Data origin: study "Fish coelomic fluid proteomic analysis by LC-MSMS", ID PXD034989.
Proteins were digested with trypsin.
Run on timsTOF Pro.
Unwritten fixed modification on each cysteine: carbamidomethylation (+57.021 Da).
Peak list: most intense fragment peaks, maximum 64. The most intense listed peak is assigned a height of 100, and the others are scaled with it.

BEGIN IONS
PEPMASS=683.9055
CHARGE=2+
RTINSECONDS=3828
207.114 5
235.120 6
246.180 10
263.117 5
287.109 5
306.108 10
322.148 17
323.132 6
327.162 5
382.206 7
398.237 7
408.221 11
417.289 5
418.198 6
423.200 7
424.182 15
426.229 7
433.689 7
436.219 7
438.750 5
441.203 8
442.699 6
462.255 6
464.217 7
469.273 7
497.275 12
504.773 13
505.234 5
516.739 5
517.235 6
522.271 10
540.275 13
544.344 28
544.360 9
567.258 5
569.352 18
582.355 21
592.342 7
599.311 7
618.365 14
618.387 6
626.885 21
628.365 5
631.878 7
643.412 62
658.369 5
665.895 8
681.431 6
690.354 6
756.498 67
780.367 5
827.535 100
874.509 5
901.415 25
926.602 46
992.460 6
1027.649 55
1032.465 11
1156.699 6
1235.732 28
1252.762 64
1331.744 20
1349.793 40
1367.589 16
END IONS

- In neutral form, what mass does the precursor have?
  1365.796 Da. Working: subtract the proton mass 1.00728 from the m/z, then multiply by 2.

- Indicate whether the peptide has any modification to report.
  The answer is no.

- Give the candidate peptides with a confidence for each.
  NPQTVALVQGLVK
Est. probability: 0.99
Could also be: none close

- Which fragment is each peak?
  246.180: y2 | 544.344: y5 | 643.412: y6 | 756.498: y7 | 827.535: y8 | 926.602: y9 | 1027.649: y10 | 1252.762: y12 | 626.885: y12(2+) | 540.275: b5 | 569.352: y11-18(2+) | 1235.732: y12-17 | 618.365: y12-17(2+) | 322.148: b3-18 | 323.132: b3-17 | 423.200: b4-18 | 424.182: b4-17 | 522.271: b5-18 | 398.237: int(LVQG)